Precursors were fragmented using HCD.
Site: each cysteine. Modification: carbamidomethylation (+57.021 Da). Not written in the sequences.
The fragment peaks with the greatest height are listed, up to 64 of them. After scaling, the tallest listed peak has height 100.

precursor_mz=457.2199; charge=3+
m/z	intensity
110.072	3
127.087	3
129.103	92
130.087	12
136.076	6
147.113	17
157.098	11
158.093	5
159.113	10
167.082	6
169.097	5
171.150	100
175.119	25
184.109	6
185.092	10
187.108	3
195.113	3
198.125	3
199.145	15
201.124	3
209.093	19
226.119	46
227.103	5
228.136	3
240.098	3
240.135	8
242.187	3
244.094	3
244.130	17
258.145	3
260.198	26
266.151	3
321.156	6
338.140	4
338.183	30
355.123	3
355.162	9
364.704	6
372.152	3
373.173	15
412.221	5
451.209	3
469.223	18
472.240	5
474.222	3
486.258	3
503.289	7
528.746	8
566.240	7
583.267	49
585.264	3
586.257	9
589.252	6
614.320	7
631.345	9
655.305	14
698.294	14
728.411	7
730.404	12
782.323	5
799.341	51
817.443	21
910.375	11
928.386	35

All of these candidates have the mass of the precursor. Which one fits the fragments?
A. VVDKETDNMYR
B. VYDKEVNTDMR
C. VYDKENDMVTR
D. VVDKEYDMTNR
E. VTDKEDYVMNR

VVDKETDNMYR, candidate A. Matched b and y ions by option: 10 for A, 1 for B, 1 for C, 6 for D and 3 for E.

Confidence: near certain, 99%
Interpreted peaks: imm(Y) = 136.076 | y1-NH3 = 158.093 | a2 = 171.150 | y1 = 175.119 | b2 = 199.145 | internal-KE-H2O = 240.135 | internal-DK = 244.130 | internal-KE = 258.145 | y2-NH3 = 321.156 | y2 = 338.183 | internal-DKE-H2O = 355.162 | internal-DKE = 373.173 | y3 = 469.223 | internal-VDKE = 472.240 | internal-DKET = 474.222 | y8^2 = 528.746 | y4-NH3 = 566.240 | y4 = 583.267 | y9^2 = 586.257 | y5 = 698.294 | y6 = 799.341 | y7-H2O = 910.375 | y7 = 928.386